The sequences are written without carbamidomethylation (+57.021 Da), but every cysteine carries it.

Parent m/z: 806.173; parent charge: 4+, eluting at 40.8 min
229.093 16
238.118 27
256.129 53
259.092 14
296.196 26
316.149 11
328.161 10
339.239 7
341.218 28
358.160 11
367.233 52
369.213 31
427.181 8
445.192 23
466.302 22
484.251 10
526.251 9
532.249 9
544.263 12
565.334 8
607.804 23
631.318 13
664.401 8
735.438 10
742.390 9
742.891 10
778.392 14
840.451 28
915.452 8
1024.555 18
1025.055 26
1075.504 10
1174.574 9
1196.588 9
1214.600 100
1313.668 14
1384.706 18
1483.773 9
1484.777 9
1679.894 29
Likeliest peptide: SVEEVFGVNNVPSALPVVAVPTTHGTGSEVTK
Confidence in the match: 90%
Not ruled out: none close
Mods: none
Calculated mass: 3220.6616 Da
Intensity explained: 89%
Cleavages seen: 12 of 31
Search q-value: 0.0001
Protein match: NADPH-dependent butanol dehydrogenase (COPRO5265_1050, B5Y9C1)
Measured neutral mass: 3220.663 Da
Interpreted peaks: 1214.600 (y12) | 256.129 (internal PSA) | 367.233 (internal PVVA) | 369.213 (internal PSAL) | 1679.894 (y17) | 840.451 (y17(2+)) | 238.118 (internal PSA-H2O) | 296.196 (internal PVV) | 1025.055 (y21(2+) isotope) | 607.804 (y12(2+)) | 445.192 (b4) | 466.302 (internal PVVAV) | 1024.555 (y21(2+)) | 1384.706 (y14) | 229.093 (internal NN) | 778.392 (y8) | 1313.668 (y13) | 259.092 (internal EE) | 544.263 (b5) | 358.160 (internal VEE) | 316.149 (b3) | 328.161 (internal VNN) | 742.891 (y15(2+) isotope) | 1075.504 (b10) | 1484.777 (y15 isotope) | 1196.588 (y12-H2O) | 1483.773 (y15) | 742.390 (y15(2+)) | 526.251 (b5-H2O) | 1174.574 (b11) | 565.334 (internal PSALPV) | 915.452 (y9) | 427.181 (b4-H2O)

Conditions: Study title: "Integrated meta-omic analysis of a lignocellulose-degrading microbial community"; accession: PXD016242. Sample conditions: organism: SEM1b microbial consortium (Ruminiclostridium thermocellum, Coprothermobacter proteolyticus, Methanothermobacter thermautotrophicus and others); material: cells from culture; medium: spruce cellulose medium; time: 13 h. Protein digestion was performed with trypsin. The instrument in this experiment was Q Exactive; ions were fragmented by HCD.